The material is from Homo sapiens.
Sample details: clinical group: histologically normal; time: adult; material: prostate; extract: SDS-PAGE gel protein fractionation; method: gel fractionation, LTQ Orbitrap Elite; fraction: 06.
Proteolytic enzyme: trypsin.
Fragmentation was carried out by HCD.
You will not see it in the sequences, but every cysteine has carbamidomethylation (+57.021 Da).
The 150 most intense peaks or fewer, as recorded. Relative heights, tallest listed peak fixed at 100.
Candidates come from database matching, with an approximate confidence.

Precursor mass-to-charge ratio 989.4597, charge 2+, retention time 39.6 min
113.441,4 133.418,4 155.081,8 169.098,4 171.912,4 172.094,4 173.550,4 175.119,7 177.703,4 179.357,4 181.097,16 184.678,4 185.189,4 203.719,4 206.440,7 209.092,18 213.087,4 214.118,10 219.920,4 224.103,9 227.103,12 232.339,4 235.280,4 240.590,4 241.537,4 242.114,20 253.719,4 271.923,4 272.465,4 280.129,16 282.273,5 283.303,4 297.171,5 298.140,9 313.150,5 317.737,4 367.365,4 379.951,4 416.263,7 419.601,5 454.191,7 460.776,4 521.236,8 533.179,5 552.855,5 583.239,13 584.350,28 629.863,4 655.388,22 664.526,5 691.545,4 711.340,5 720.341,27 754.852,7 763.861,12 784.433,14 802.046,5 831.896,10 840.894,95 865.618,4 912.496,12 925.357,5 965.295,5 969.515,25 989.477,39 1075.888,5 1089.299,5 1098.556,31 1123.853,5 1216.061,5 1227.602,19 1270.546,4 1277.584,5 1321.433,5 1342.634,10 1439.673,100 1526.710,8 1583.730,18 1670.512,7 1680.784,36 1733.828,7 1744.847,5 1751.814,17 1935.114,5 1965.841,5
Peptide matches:
#1 [Acetyl]-SPAPGSPDEEGGAEAPAAGIR	very strong, 99%
Modified residues: acetylation on the N-terminus | Calculated monoisotopic mass: 1976.9076 Da | Backbone bonds with an ion: 15 of 20 | Precursor neutral mass: 1976.905 Da | Order not shown by the fragments: S1-P2, G12-A13, P16-A17, A18-I20
Assignments:
y15 1439.673
y18^2 840.894
y18 1680.784
y12 1098.556
y6 584.350
y15^2 720.341
y11 969.515
y7 655.388
internal PGS 242.114
y13 1227.602
b2-H2O 209.092
y17 1583.730
y19 1751.814
b3-H2O 280.129
y8 784.433
internal PGSPDE 583.239
y10 912.496
y16^2 763.861
b2 227.103
y18-H2O^2 831.896
y14 1342.634
b3 298.140
internal PGS-H2O 224.103
b6-H2O 521.236
internal PG 155.081
y16 1526.710
y19-H2O 1733.828
y1 175.119
y16-H2O^2 754.852
internal PGSPD 454.191
y4 416.263
internal APGS 313.150
y15-H2O^2 711.340
internal PD 213.087
internal PA 169.098